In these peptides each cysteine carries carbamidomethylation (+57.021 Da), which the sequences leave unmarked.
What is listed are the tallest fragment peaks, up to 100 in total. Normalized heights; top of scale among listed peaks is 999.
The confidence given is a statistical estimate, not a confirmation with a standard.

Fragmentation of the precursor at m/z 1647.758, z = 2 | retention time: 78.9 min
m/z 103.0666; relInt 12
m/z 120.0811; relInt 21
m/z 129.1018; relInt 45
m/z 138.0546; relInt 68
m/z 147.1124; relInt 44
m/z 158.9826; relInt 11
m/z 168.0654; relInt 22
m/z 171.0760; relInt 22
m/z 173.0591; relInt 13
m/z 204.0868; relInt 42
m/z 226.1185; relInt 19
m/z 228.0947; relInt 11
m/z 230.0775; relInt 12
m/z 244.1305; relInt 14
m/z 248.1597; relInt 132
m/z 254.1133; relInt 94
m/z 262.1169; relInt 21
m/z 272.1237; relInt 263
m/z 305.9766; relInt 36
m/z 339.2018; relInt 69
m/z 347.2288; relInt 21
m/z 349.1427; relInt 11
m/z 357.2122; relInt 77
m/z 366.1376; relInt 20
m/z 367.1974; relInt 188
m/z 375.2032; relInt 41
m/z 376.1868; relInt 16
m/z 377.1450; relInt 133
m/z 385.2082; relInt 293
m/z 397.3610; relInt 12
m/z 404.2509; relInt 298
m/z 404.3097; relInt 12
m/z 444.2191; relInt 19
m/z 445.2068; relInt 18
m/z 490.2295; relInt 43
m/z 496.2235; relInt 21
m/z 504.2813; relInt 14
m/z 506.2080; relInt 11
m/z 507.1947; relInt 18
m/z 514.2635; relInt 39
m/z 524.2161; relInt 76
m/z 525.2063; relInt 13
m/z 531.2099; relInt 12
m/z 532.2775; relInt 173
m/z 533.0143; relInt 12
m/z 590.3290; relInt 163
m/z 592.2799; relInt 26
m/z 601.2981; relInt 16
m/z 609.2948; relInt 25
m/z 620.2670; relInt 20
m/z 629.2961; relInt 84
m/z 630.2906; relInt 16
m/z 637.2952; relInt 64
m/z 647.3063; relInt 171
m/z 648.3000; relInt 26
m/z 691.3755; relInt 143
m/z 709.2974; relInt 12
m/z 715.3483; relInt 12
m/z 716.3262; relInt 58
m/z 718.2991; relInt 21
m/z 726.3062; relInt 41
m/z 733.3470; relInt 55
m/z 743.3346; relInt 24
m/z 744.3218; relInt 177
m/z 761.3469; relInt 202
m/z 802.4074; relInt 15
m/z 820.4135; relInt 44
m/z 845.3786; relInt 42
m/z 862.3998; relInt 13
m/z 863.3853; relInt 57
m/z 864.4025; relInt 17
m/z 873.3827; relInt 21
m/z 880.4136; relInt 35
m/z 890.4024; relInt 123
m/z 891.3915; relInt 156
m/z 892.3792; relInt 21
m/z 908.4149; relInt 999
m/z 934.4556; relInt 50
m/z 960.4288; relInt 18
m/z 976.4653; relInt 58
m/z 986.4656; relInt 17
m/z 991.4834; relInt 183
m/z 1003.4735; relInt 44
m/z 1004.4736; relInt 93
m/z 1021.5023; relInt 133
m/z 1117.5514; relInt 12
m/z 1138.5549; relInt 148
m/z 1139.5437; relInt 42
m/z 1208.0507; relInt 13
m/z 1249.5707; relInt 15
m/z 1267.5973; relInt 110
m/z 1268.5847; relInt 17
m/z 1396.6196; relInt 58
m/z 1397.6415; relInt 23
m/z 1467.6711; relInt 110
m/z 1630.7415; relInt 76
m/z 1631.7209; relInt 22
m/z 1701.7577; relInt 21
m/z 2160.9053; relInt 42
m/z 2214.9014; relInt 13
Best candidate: (+26)-SGTIFDNFLITNDEAYAEEFGNETWGVTK (85%)
Share of listed intensity explained: 82%
Organism: Homo sapiens
Measured neutral mass: 3293.501 Da
Residues the ladder does not order: S1-G2, T11-E14
Marked peaks: 908.4149 is b8; 404.2509 is y4; 385.2082 is b4; 272.1237 is b3; 761.3469 is b7; 367.1974 is b4-H2O; 991.4834 is y9; 744.3218 is b7-NH3; 532.2775 is b5; 647.3063 is b6; 590.3290 is y5; 891.3915 is b8-NH3; 1138.5549 is y10; 691.3755 is y6; 377.1450 is int FDN; 1021.5023 is b9; 248.1597 is y2; 890.4024 is b8-H2O; 1467.6711 is y13; 1267.5973 is y11; 254.1133 is b3-H2O; 1004.4736 is b9-NH3; 629.2961 is b6-H2O; 357.2122 is a4; 524.2161 is int FDNF; 1630.7415 is y14; 1396.6196 is y12; 733.3470 is a7; 934.4556 is y8; 129.1018 is y1-H2O; 1003.4735 is b9-H2O; 820.4135 is y7; 147.1124 is y1; 490.2295 is int IFDN; 2160.9053 is y19; 375.2032 is int NFL; 514.2635 is b5-H2O; 880.4136 is a8; 743.3346 is b7-H2O; 171.0760 is b2; 347.2288 is y3; 262.1169 is int NF; 1701.7577 is y15; 120.0811 is imm. F; 376.1868 is int IFD; 802.4074 is y7-H2O; 1249.5707 is y11-H2O; 504.2813 is a5; 244.1305 is a3; 1117.5514 is b10-NH3; 230.0775 is int DN

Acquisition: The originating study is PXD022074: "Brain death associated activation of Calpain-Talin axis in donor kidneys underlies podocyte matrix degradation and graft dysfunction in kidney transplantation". The sample was obtained from Homo sapiens. Experimental condition: run type: fraction series; material: kidney cortex biopsy, pooled; fraction: gel slice 13. The enzyme used for digestion was trypsin. MS used: Q Exactive HF.